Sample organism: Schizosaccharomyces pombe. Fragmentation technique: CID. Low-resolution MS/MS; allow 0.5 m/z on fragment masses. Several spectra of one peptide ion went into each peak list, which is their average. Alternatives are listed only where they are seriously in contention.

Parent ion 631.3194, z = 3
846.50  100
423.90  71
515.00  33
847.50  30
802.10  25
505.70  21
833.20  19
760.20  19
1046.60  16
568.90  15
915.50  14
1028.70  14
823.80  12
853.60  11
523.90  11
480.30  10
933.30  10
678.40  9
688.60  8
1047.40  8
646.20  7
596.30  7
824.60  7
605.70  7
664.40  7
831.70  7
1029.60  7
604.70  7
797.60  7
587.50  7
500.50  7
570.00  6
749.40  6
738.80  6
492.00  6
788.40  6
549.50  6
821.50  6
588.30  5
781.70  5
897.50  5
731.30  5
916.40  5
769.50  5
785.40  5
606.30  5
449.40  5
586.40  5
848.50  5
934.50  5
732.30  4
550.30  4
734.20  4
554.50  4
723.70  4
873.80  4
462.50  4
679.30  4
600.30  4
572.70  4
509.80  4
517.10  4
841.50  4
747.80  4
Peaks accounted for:
423.90	y8²⁺
480.30	y9²⁺
515.00	b10-H2O²⁺
523.90	b10²⁺
664.40	b6
678.40	y6
679.30	y6+i
749.40	y7
846.50	y8
847.50	y8+i
915.50	b9-H2O
916.40	b9-H2O+i
1046.60	b10
1047.40	b10+i
Best match: AGTWTFPATLPAESDISK
Match confidence: confident, 99%
Intensity explained: 47%
Backbone bonds with an ion: 5 of 17
From protein: Fatty acid synthase subunit alpha (fas2, Q10289)
Organism: Schizosaccharomyces pombe
Order not fixed by the main ion series: A1-F6, P7-T9, E13-K18